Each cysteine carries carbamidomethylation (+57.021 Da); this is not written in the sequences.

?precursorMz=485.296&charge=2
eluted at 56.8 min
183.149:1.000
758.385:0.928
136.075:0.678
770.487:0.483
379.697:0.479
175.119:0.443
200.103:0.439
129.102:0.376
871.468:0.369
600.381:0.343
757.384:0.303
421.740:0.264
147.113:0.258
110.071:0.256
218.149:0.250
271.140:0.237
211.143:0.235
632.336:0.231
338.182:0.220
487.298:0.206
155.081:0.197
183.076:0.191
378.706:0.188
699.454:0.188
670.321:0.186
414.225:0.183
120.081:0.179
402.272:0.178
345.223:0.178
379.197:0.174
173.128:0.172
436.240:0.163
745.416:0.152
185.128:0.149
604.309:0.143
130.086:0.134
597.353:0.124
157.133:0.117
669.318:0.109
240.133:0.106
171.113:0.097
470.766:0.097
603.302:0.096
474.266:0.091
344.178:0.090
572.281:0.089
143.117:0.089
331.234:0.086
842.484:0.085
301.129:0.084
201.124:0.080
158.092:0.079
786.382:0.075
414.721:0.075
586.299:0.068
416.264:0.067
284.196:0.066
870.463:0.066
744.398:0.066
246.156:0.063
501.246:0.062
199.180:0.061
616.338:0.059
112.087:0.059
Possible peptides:
  AQAVLAAIGR | 99%
Modifications: none
Elemental formula: C42H76N14O12
Monoisotopic mass: 968.5767 Da
Share of listed intensity explained: 23%
Protein: FAD-dependent pyridine nucleotide-disulphide oxidoreductase (Rmet_3554, Q1LHF0)
Location: 297-306
Taxon: Cupriavidus metallidurans
Measured neutral mass: 968.577 Da
Order not shown by the fragments: A1-Q2, I8-G9
Peak identities:
112.087	R-NH3 immonium
158.092	y1-NH3
175.119	y1
183.076	b2-NH3
200.103	b2
271.140	b3
284.196	int(AVL)
345.223	y3
416.264	y4
487.298	y5
600.381	y6
699.454	y7
770.487	y8

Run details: Species: Cupriavidus metallidurans CH34. Recorded for this sample: medium: Tris-buffered mineral salt medium with sodium gluconate. Cleavage enzyme: trypsin. Run on Orbitrap Exploris 480, fragmented with HCD.